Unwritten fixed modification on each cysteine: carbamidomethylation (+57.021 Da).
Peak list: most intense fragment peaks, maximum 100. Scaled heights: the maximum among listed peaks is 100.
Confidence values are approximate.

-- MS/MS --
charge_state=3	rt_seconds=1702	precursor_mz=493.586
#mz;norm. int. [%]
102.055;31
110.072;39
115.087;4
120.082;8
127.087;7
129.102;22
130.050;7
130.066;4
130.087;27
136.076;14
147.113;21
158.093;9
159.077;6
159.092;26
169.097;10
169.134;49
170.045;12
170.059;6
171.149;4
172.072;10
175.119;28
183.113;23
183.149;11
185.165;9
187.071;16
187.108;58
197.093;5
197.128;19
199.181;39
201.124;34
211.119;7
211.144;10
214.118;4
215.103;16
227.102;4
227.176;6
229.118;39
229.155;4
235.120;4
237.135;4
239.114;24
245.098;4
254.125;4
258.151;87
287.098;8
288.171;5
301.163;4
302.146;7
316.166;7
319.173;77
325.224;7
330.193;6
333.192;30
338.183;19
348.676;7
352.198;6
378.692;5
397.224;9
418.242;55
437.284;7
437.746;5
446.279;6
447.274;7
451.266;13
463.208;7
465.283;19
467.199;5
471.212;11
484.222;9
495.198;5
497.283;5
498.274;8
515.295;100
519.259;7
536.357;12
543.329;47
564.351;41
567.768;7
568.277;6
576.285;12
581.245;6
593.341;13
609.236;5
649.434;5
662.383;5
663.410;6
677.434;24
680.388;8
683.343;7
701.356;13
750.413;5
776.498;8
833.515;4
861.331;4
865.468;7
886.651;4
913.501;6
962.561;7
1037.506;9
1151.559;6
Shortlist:
* IDVNGDNAHPLWK	99%
Modified residues: none
Molecular formula: C66H99N19O20
Backbone bonds with an ion: 9 of 12
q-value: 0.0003
Protein: phospholipid-hydroperoxide glutathione peroxidase (gpx4a, A0A1S3MM00)
Location: 136-148
Taxon: Salmo salar
Observed mass: 1477.736 Da
Stretches of unproven order: I1-D2, G5-D6, N7-A8
Annotated peaks:
110.072 immonium H
129.102 y(1)-H2O
130.087 y(1)-NH3
147.113 y(1)
159.092 immonium W
201.124 a(2)
229.118 b(2)
287.098 int(NGD)
316.166 y(2)-NH3
333.192 y(2)
397.224 int(PLW)
446.279 y(3)
519.259 y(9)^2
543.329 y(4)
567.768 y(10)-NH3^2
576.285 y(10)^2
680.388 y(5)
865.468 y(7)
1151.559 y(10)
Apparently also in the isolation window: LITHVLVGEPVGSR [z=3] - y(1) 175.119, b(2) 227.176, y(3) 319.173, y(4) 418.242, b(4) 465.283, y(5) 515.295, b(5) 564.351, b(6) 677.434, y(7) 701.356, b(7) 776.498, b(9) 962.561

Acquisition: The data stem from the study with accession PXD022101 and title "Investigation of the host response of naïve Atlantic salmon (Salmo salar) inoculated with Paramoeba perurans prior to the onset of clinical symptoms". Species of origin: Salmo salar. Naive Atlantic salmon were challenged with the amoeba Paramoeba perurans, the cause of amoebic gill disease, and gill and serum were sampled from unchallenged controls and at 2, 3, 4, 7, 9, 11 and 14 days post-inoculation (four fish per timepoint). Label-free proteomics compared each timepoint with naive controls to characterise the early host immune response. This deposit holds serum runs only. Sample details: material: blood serum. Protein cleavage by trypsin. Fragment spectra were generated by HCD and measured on Q Exactive.